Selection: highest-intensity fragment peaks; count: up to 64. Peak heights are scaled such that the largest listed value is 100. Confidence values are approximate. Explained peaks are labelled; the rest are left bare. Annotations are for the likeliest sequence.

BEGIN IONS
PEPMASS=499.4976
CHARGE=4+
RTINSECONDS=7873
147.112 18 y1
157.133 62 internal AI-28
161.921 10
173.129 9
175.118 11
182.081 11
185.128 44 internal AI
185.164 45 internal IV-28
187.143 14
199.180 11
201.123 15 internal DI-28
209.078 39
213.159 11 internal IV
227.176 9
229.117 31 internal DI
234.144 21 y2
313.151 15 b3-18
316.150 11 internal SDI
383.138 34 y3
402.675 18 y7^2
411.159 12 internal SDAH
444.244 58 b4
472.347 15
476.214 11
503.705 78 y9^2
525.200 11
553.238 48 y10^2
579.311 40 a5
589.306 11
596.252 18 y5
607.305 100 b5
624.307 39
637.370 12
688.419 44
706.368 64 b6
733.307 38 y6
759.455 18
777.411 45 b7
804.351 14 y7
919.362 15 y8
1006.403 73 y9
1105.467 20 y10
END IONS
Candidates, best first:
  KSDIYVAIVSDAHNVC[Methylthio]SK (prob. 99%)
Modifications: methylthio (MMTS) blocking on C16 | Chemical formula: C85H139N23O28S2 | Monoisotopic mass: 1993.9601 Da | Backbone bonds with an ion: 13 of 17 | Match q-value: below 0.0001 | Source protein: Rab GDP-dissociation inhibitor (GDI1, P39958) | Organism: Saccharomyces cerevisiae | Observed mass: 1993.961 Da

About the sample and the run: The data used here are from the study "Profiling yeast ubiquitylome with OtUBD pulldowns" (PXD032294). Sample source (organism): Saccharomyces cerevisiae. Sample details: material: whole cell lysate, affinity pulldown eluate; medium: YPD; time: mid-exponential phase. Proteins were cut into peptides with trypsin. The mass spectrometer used for acquisition was Q Exactive.